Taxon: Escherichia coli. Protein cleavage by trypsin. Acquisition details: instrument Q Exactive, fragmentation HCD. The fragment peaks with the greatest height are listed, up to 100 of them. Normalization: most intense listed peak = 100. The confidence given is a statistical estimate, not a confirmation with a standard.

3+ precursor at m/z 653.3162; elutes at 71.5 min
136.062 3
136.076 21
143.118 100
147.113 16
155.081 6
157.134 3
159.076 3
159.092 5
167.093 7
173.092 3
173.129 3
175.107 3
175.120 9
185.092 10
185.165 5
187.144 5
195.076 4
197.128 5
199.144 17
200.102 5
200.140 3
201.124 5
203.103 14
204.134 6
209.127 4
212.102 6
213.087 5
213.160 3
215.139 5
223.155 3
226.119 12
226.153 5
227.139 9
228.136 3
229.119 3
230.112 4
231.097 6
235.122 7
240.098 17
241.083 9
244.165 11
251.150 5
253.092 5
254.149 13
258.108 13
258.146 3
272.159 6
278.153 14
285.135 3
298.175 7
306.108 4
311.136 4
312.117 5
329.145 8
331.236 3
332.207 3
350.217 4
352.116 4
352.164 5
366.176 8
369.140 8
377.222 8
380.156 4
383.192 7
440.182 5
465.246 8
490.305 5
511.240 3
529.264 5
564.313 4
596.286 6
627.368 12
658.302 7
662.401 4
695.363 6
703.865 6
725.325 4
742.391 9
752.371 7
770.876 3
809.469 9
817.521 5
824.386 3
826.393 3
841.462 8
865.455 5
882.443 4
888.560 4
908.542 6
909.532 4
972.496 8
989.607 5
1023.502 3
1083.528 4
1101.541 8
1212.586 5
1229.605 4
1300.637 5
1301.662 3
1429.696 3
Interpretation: (+57.02)-ITEQEAQEMVDHLVMK - 0.70
Neutral mass: 1956.927 Da
Peaks accounted for: a1 = 143.118 | y1 = 147.113 | y2 = 278.153 | b2-H2O = 254.149 | y5 = 627.368 | a2 = 244.165 | y6 = 742.391 | VDHL internal = 465.246 | DHL internal = 366.176 | QEA internal = 329.145 | y8 = 972.496 | y3 = 377.222 | y7 = 841.462 | y9 = 1101.541 | b5 = 658.302 | b3-H2O = 383.192 | b2 = 272.159 | VDH internal = 352.164 | y11 = 1300.637 | y4 = 490.305 | y10-NH3 = 1212.586 | b4 = 529.264 | y9-H2O = 1083.528 | QEA-H2O internal = 311.136 | HLV internal = 350.217 | y10 = 1229.605 | y12 = 1429.696